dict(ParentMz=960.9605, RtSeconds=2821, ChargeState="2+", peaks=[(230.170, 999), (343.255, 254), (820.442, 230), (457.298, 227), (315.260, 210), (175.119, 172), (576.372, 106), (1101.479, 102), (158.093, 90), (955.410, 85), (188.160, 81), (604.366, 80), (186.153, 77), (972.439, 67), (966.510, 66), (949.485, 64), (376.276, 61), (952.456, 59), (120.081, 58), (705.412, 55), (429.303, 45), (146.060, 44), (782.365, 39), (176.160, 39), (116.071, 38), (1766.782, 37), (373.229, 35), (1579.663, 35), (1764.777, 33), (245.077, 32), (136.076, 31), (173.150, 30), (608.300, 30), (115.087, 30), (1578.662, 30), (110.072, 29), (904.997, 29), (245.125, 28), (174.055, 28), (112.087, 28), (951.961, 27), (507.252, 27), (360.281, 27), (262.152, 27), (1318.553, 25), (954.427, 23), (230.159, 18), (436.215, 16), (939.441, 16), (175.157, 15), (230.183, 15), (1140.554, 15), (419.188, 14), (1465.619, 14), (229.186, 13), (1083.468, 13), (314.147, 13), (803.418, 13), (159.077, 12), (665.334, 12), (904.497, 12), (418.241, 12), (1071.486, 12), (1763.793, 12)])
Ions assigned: 175.119: y1, 262.152: y2, 436.215: y4, 507.252: y5, 608.300: y6, 782.365: y8, 972.439: y9, 1101.479: y10, 1578.662: y14, 343.255: b1, 457.298: b2, 604.366: b3, 705.412: b4, 820.442: b5, 949.485: b6, 158.093: y1-NH3, 245.125: y2-NH3, 419.188: y4-NH3, 954.427: y9-H2O, 955.410: y9-NH3, 1083.468: y10-H2O, 803.418: b5-NH3, 315.260: a1, 429.303: a2, 576.372: a3, 951.961: precursor-H2O++, 952.456: precursor-NH3++, 159.077: internal AS, 245.077: internal DE, 112.087: imm R-NH3, 120.081: imm F, 230.170: cleaved tag, 1579.663: y14 isotope
Plausible peptides: {"(tmt)-LNFTDEW(kyn)SSTASSSR": "90%"}
Modifications: a TMT 6/10/11-plex tag on the N-terminus and oxidation to kynurenine on W7
Molecular formula: C78[13C]4H126N21[15N]O31
Calculated monoisotopic mass: 1919.9064 Da
Explained intensity: 78%
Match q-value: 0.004
Protein: DDB1- and CUL4-associated factor 6 (Dcaf6, Q9DC22)
Protein positions: 492-506
Measured neutral mass: 1919.906 Da

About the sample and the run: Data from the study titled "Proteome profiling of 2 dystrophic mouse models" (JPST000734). Origin (species): Mus musculus. The sample: strain: C57BL/6 background; material: tibialis anterior muscle; health: mixed: healthy and Duchenne muscular dystrophy models; multiplexed genotypes: wild type, mdx, mdx52 (3 mice each); fraction: IEF fraction 37. For digestion, trypsin was used. Mass spectrometer Q Exactive, fragmentation HCD.